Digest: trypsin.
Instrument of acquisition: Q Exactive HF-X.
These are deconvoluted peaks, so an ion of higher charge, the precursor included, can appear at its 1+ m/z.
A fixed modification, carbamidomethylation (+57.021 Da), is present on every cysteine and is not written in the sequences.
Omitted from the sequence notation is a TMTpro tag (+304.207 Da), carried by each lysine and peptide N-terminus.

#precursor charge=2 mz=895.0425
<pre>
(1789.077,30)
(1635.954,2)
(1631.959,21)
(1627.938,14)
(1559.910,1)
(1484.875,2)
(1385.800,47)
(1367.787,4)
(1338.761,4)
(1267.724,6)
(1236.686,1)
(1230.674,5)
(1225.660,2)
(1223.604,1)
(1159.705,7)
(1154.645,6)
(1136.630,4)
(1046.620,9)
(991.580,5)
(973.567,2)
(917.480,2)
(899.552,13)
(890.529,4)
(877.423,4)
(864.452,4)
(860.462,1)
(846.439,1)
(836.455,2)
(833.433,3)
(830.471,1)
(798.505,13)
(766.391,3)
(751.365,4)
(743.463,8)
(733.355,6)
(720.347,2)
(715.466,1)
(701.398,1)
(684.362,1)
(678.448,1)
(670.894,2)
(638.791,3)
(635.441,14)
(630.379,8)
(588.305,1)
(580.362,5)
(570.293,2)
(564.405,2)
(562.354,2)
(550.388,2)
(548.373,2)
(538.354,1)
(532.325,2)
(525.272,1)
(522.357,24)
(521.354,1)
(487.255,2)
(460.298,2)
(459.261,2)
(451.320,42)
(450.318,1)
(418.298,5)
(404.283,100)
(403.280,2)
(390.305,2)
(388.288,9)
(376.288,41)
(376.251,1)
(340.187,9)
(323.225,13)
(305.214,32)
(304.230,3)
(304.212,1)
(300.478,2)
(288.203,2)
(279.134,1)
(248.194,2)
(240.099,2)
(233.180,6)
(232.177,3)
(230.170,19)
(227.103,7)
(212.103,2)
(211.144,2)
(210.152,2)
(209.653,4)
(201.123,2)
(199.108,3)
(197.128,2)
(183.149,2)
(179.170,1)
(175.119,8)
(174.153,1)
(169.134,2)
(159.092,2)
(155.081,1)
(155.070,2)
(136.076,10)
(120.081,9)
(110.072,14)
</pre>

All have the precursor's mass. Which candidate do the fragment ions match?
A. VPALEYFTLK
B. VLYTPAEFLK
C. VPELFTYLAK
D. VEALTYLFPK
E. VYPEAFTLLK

Option: C; peptide: VPELFTYLAK. b and y ion matches: 6 for A, 6 for B, 17 for C, 5 for D and 6 for E.

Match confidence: very strong, 99%
Matched peaks: 404.283 = b1; 1385.800 = y9; 451.320 = y1; 376.288 = a1; 305.214 = cleaved tag; 1789.077 = precursor; 522.357 = y2; 635.441 = y3; 899.552 = y5; 798.505 = y4; 136.076 = immonium Y; 120.081 = immonium F; 340.187 = int. PEL; 1046.620 = y6; 743.463 = b4; 630.379 = b3; 1159.705 = y7; 227.103 = int. PE; 1267.724 = b8; 1154.645 = b7; 991.580 = b6; 580.362 = y7++; 890.529 = b5; 1338.761 = b9; 1136.630 = b7-H2O; 1367.787 = y9-H2O; 751.365 = int. PELFTY; 199.108 = int. PE-CO; 487.255 = int. PELF; 973.567 = b6-H2O; 588.305 = int. PELFT; 715.466 = a4; 525.272 = int. LFTY